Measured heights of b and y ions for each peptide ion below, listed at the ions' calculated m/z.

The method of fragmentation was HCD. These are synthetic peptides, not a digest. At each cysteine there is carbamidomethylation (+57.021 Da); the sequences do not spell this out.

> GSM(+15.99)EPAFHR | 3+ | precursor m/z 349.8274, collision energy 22
145.061	34	b2
156.593	8	y2²⁺
175.119	35	y1
230.127	16	y3²⁺
312.178	47	y2
314.172	82	y5²⁺
378.693	16	y6²⁺
421.139	8	b4
452.211	96	y7²⁺
459.246	60	y3
495.727	6	y8²⁺
518.192	4	b5
530.283	17	y4
589.229	6	b6
627.336	100	y5
756.379	7	y6

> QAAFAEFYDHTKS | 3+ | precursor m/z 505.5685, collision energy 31
106.050	24	y1
136.074	71	immonium Y
200.103	25	b2
234.145	21	y2
236.629	16	y4²⁺
271.140	13	b3
294.143	9	y5²⁺
335.193	29	y3
375.674	27	y6²⁺
418.208	6	b4
449.209	77	y7²⁺
472.251	59	y4
489.246	5	b5
513.730	34	y8²⁺
549.249	100	y9²⁺
587.278	61	y5
618.288	7	b6
622.783	32	y10²⁺
641.280	2	b11²⁺
658.301	12	y11²⁺
693.820	2	y12²⁺
705.328	5	b12²⁺
750.342	81	y6
765.357	1	b7
897.410	68	y7
1026.453	27	y8
1097.490	22	y9
1244.558	1	y10

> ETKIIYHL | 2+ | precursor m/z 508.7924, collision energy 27
132.102	38	y1
269.161	100	y2
393.747	44	y6²⁺
432.224	43	y3
443.245	75	b7²⁺
444.271	34	y7²⁺
545.308	61	y4
658.392	77	y5
786.487	35	y6

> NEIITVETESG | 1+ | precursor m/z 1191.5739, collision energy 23
244.093	22	b2
357.177	95	b3
393.162	8	y4
470.261	84	b4
522.204	11	y5
571.309	78	b5
621.273	30	y6
670.377	84	b6
722.320	57	y7
799.420	100	b7
835.404	27	y8
900.467	51	b8
948.488	8	y9
1029.510	49	b9
1116.542	46	b10

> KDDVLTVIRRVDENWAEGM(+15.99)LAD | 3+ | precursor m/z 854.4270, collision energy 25
205.082	43	y2
318.166	14	y3
705.907	29	b12²⁺
956.008	29	b16²⁺
1020.529	29	b17²⁺
1049.040	29	b18²⁺
1122.557	100	b19²⁺
1179.099	29	b20²⁺
1217.089	29	y21²⁺

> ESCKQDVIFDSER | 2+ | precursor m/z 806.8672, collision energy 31
175.119	29	y1
391.194	39	y3
506.221	21	y4
618.815	23	y10²⁺
633.266	25	b5
653.289	65	y5
698.830	53	y11²⁺
742.346	28	y12²⁺
748.293	10	b6
766.373	69	y6
865.441	47	y7
960.445	9	b8
980.468	100	y8
1108.527	85	y9
1236.622	14	y10

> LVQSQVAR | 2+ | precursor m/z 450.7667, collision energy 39
175.119	35	y1
213.160	13	b2
246.156	22	y2
341.218	2	b3
345.224	17	y3
473.283	15	y4
560.315	68	y5
688.374	100	y6
787.442	16	y7

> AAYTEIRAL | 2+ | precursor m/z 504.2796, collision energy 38
132.102	5	y1
143.081	14	b2
203.139	2	y2
306.145	2	b3
359.240	15	y3
472.324	61	y4
601.367	54	y5
702.414	100	y6
865.478	45	y7
936.515	8	y8

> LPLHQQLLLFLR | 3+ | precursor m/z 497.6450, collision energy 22
175.119	2	y1
211.144	4	b2
274.681	10	y4²⁺
288.203	6	y2
295.176	1	b5²⁺
331.223	5	y5²⁺
359.206	32	b6²⁺
387.765	2	y6²⁺
415.748	60	b7²⁺
435.271	40	y3
461.287	4	b4
472.290	32	b8²⁺
515.824	2	y8²⁺
528.832	8	b9²⁺
548.355	83	y4
584.353	7	y9²⁺
589.346	2	b5
640.896	26	y10²⁺
661.440	47	y5
689.422	100	y11²⁺
717.404	21	b6
774.524	8	y6
830.488	27	b7
943.572	13	b8
1030.641	2	y8
1056.656	2	b9

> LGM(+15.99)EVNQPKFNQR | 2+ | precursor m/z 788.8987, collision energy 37
171.113	5	b2
175.119	10	y1
303.178	4	y2
318.148	10	b3
395.222	1	y6²⁺
417.220	11	y3
447.191	10	b4
516.273	1	y8²⁺
546.259	5	b5
564.289	16	y4
565.807	6	y9²⁺
630.328	6	y10²⁺
692.384	8	y5
789.437	100	y6
917.495	18	y7
1031.538	51	y8
1130.607	16	y9
1259.649	8	y10

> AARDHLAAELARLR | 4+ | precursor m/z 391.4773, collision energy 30
143.081	4	b2
175.119	7	y1
276.138	16	b5²⁺
288.203	2	y2
314.716	10	y5²⁺
332.680	8	b6²⁺
368.198	5	b7²⁺
379.238	4	y6²⁺
383.900	3	y10³⁺
403.717	3	b8²⁺
414.210	8	b4
414.756	31	y7²⁺
450.275	100	y8²⁺
468.238	2	b9²⁺
474.276	2	y12³⁺
497.955	10	y13³⁺
506.817	23	y9²⁺
515.341	2	y4
551.268	43	b5
757.468	1	y6

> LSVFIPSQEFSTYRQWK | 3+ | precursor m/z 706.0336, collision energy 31
147.113	2	y1
201.123	8	b2
300.192	4	b3
333.192	2	y2
447.260	7	b4
617.352	2	y4
686.836	3	y10²⁺
730.352	6	y11²⁺
778.878	100	y12²⁺
780.415	2	y5
835.420	16	y13²⁺
881.463	2	y6
908.954	14	y14²⁺
958.489	4	y15²⁺
968.495	4	y7
1002.005	4	y16²⁺
1115.563	4	y8
1244.606	2	y9
1459.696	1	y11
1556.749	5	y12

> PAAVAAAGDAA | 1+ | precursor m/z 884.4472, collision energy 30
169.097	22	b2
240.134	100	b3
339.203	77	b4
404.178	6	y5
410.240	84	b5
475.215	10	y6
481.277	77	b6
546.252	10	y7
552.314	34	b7
609.336	6	b8
724.362	31	b9
795.400	10	b10